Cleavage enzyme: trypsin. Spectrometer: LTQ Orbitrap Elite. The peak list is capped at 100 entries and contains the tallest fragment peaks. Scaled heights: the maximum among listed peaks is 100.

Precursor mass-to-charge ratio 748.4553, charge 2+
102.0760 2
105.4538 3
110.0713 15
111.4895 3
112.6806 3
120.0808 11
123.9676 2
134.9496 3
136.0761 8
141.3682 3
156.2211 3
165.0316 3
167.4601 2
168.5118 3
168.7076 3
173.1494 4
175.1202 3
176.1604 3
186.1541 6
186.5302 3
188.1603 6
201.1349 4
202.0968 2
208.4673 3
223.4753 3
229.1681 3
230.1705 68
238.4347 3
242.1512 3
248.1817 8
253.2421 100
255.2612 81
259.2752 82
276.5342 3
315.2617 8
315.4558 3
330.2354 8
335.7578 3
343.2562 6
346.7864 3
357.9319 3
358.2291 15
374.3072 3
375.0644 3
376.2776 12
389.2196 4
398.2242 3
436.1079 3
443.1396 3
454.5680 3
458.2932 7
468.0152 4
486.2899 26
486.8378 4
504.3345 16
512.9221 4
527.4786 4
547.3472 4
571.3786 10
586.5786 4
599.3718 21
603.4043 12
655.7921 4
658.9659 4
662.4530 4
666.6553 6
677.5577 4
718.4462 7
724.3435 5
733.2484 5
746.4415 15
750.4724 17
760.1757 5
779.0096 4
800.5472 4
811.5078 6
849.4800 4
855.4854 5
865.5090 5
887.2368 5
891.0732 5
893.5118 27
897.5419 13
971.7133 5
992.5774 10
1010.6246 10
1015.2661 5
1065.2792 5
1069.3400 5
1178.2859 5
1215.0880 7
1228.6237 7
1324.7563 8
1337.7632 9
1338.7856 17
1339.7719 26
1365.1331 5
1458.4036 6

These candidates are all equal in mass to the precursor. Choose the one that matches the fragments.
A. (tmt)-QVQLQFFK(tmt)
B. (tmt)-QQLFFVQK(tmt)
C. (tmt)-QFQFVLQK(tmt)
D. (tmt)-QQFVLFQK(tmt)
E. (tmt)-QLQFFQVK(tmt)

B
Match counts for b and y ions: 2 for A, 12 for B, 4 for C, 6 for D and 8 for E.

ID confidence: confident
Ion assignments:
imm. F	120.0808
cleaved tag	230.1705
a1	330.2354
b1	358.2291
y1	376.2776
int QLF	389.2196
a2	458.2932
b2	486.2899
y2	504.3345
a3	571.3786
b3	599.3718
y3	603.4043
a4	718.4462
b4	746.4415
y4	750.4724
a5	865.5090
b5	893.5118
y5	897.5419
b6	992.5774
y6	1010.6246